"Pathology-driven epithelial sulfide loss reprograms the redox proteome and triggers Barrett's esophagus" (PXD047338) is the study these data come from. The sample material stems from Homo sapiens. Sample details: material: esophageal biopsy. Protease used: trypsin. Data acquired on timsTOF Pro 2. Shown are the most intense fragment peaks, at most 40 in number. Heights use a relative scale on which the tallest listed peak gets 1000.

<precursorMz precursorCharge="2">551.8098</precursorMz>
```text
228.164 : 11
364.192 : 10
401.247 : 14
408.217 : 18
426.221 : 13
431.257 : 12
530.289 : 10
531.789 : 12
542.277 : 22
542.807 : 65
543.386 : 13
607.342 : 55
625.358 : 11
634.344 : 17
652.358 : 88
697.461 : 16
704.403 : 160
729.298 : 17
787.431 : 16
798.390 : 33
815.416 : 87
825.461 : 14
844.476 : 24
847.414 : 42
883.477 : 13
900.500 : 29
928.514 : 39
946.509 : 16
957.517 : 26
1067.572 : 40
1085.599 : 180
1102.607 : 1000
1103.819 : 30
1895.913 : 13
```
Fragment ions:
* 408.217 = b7++
* 542.807 = precursor-H2O++
* 634.344 = b6-H2O
* 652.358 = b6
* 704.403 = y6
* 787.431 = a7
* 798.390 = b7-NH3
* 815.416 = b7
* 928.514 = b8
* 957.517 = y8-NH3
Putative peptide: QNRPGVYIR (95%)
PTMs: none | Intensity explained: 25% | Cleavages seen: 4 of 8 | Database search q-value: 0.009 | Organism: Homo sapiens | Residues the ladder does not order: Q1-R3, P4-V6